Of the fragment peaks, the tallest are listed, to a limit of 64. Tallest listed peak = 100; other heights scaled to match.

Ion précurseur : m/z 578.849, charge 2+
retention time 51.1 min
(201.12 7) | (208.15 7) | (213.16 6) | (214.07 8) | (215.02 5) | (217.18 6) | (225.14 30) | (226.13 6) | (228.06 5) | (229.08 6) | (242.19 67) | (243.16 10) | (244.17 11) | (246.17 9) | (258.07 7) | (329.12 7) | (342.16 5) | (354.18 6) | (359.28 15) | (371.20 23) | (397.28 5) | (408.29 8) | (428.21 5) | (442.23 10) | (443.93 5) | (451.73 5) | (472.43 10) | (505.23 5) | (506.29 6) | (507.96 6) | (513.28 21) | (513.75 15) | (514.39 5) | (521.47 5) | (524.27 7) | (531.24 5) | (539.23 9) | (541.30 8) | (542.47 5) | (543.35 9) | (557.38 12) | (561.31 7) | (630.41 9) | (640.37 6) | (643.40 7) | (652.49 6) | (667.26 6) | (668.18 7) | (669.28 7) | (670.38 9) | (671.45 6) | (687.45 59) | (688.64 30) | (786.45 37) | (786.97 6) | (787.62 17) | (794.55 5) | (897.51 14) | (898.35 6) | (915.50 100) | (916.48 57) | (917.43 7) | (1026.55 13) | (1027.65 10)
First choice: LQEVGSALLVK
Confidence: 99%
PTMs: none
Monoisotopic mass: 1155.6863 Da
Intensity explained: 68%
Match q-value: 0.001
Order not fixed by the main ion series: L1-Q2, V10-K11
Peak annotations: 246.17 = y2 +VK | 359.28 = y3 +L | 472.43 = y4 +L | 543.35 = y5 +A | 630.41 = y6 +S | 687.45 = y7 +G | 786.45 = y8 +V | 915.50 = y9 +E | 242.19 = b2 +LQ | 371.20 = b3 +E | 229.08 = y2-NH3 | 342.16 = y3-NH3 | 670.38 = y7-NH3 | 897.51 = y9-H2O | 1026.55 = y10-NH3 | 513.28 = y10-H2O^2 | 225.14 = b2-NH3 | 354.18 = b3-NH3 | 667.26 = b7-H2O | 214.07 = a2 | 442.23 = a4 | 688.64 = y7 iso1 | 898.35 = y9-H2O iso1 | 916.48 = y9 iso1 | 1027.65 = y10-NH3 iso1

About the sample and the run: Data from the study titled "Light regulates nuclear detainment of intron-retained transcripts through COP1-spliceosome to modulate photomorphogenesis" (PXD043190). The sample was obtained from Arabidopsis thaliana. Sample details: genotype: DCS6 overexpression (YFP tag); treatment: immunoprecipitation bait DCS6 (YFP tag). Enzyme used for proteolysis: trypsin. Mass spectrometer: Orbitrap Fusion. Fragmentation method: HCD. The fragment scans are low resolution (about ±0.5 m/z).